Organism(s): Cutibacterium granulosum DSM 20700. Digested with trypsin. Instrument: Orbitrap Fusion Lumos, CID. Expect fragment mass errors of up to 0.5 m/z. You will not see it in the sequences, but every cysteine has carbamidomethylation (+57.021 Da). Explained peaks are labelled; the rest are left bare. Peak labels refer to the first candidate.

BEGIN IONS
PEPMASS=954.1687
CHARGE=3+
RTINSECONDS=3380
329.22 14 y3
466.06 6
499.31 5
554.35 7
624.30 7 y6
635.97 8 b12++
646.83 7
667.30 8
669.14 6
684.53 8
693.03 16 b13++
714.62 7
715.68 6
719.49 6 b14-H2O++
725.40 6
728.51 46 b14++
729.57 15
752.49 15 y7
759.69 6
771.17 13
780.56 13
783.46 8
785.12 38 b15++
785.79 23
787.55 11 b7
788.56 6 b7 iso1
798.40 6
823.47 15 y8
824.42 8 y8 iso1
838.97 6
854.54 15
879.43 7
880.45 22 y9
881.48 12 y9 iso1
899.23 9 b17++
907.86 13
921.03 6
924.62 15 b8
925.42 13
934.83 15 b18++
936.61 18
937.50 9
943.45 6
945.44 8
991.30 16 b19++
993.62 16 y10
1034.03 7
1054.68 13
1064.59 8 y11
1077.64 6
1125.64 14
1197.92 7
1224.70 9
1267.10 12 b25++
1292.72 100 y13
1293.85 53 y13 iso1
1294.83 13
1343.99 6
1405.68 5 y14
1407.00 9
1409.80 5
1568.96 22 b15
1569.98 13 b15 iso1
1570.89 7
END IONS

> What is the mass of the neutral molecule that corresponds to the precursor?
Take the m/z, subtract 1.00728, multiply what remains by 3, and you get 2859.484 Da.

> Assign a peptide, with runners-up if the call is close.
RLIGSFLHGSMANALPMALGAQASHPGR
Estimated probability: 0.99

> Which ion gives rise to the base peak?
m/z 1292.72 is due to y13, that is, the last 13 residues (PMALGAQASHPGR), charge 1+.

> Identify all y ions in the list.
y3, y6, y7, y8, y9, y10, y11, y13 and y14.

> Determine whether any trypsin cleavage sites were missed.
1 missed: after R1.

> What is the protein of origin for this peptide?
Pyruvate dehydrogenase (L860_02975, A0A9X5R426), residues 412 to 439 (not unique: other genes encoding it, 1).